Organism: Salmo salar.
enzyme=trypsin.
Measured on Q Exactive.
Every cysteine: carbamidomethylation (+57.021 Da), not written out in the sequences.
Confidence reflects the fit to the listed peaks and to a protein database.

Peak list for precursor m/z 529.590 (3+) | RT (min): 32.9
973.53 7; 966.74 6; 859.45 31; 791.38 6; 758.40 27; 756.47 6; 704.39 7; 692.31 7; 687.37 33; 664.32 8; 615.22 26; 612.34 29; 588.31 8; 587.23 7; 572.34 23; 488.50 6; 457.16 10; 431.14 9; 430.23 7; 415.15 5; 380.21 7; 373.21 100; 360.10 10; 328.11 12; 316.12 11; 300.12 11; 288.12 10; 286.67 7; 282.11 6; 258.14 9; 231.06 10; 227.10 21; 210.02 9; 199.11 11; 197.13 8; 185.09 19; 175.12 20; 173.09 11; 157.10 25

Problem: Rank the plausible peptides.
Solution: SPDDEALTADAKPEK (prob. 99%)

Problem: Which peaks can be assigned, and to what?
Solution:
a2: 157.10
internal TA: 173.09
b2: 185.09
internal PE-CO: 199.11
internal PE: 227.10
internal DD: 231.06
y2-H2O: 258.14
b3-H2O: 282.11
y5++: 286.67
internal TAD: 288.12
b3: 300.12
internal DEA: 316.12
internal PDD: 328.11
internal DDE: 360.10
y3: 373.21
b4: 415.15
y8++: 430.23
internal DDEA: 431.14
internal PDDE: 457.16
y5: 572.34
a6: 587.23
b6: 615.22
y6: 687.37
y7: 758.40
y8: 859.45

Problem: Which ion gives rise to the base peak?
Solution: At m/z 373.21: y3, corresponding to the last 3 residues (PEK), charge 1+.

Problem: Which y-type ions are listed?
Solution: y3, y5, y6, y7 and y8.